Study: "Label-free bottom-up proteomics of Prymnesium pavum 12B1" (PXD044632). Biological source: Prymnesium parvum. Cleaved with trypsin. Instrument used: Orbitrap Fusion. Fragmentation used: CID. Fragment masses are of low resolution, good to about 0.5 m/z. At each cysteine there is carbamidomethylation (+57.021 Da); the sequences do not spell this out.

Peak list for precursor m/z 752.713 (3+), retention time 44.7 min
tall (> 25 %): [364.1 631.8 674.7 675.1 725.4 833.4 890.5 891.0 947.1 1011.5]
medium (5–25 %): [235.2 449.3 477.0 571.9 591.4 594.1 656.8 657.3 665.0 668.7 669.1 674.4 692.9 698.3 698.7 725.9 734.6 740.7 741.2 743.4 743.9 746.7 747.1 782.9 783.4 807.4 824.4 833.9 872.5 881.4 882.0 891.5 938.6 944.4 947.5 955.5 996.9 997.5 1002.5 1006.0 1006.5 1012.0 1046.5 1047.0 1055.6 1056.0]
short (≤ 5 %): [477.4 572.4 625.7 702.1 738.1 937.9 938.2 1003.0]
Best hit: YAEINTDHGLNRPTAGAQTVK (99%)
PTMs: none
Elemental formula: C96H154N30O33
Monoisotopic mass: 2255.1295 Da
Intensity explained: 54%
Bonds covered: 11 of 20
Protein: Glutathione transferase (AB1Y20_006042, A0AB34J249)
Residues: 38-58
Organism: Prymnesium parvum
Fragment annotation: 235.2: b2 | 364.1: b3 | 449.3: a4 | 477.4: b4 | 571.9: y11^2 | 591.4: b5 | 656.8: y13^2 | 674.7: y7 or y19^3 | 692.9: b12^2 | 725.4: y14^2 | 747.1: parent-H2O^3 | 782.9: y15^2 or b14-H2O^2 | 807.4: b7 | 833.4: y16^2 | 872.5: y9 | 890.5: y17^2 | 944.4: b8 | 947.1: y18^2 | 955.5: b18^2 | 1006.0: b19^2 | 1011.5: y19^2 | 1055.6: b20^2